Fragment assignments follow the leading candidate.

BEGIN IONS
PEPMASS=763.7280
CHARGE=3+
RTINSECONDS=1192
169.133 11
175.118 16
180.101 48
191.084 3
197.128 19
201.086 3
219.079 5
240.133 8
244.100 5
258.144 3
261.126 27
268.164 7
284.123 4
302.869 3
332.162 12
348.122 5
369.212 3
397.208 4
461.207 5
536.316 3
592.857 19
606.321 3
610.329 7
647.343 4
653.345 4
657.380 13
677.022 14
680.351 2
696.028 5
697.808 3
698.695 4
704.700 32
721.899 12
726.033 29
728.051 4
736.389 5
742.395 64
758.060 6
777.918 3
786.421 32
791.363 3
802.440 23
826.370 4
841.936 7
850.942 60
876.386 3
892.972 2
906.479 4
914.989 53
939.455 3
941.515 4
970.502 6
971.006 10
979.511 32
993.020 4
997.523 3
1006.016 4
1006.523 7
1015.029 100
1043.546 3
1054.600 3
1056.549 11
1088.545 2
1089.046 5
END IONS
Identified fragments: 175.118: y1, 606.321: y5, 802.440: y7, 536.316: y9 2+, 592.857: y10 2+, 657.380: y11 2+, 721.899: y12 2+, 786.421: y13 2+, 850.942: y14 2+, 914.989: y15 2+, 979.511: y16 2+, 653.345: y16 3+, 1015.029: y17 2+, 677.022: y17 3+, 1088.545: y18 2+, 726.033: y18 3+, 261.126: b2, 332.162: b3, 461.207: b4, 941.515: y8-NH3, 1054.600: y9-NH3, 841.936: y14-H2O 2+, 906.479: y15-NH3 2+, 970.502: y16-H2O 2+, 971.006: y16-NH3 2+, 1006.016: y17-H2O 2+, 1006.523: y17-NH3 2+, 1056.549: y18-CH4SO 2+, 197.128: b2-CH4SO, 268.164: b3-CH4SO, 397.208: b4-CH4SO, 742.395: prec-CH4SO 3+, 191.084: M[+15.9949]A-CO internal, 201.086: AE internal, 219.079: M[+15.9949]A internal, 240.133: EK-H2O internal, 258.144: EK internal, 348.122: M[+15.9949]AE internal, 1089.046: y18 2+ isotope
Peptide call: IM[+15.9949]AEKEEEELLRPVTTTQR
Confidence: 99%
Elemental formula: C96H165N27O35S | Matched intensity: 79% | Residues the ladder does not order: L11-R12, P13-V14, T15-Q18

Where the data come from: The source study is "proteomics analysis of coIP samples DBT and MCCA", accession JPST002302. The sample was obtained from Mus musculus. Conditions of this sample: genotype: wild type; treatment: anti-MCCA antibody pull-down. The proteins were cleaved with trypsin. Acquired on Q Exactive with HCD.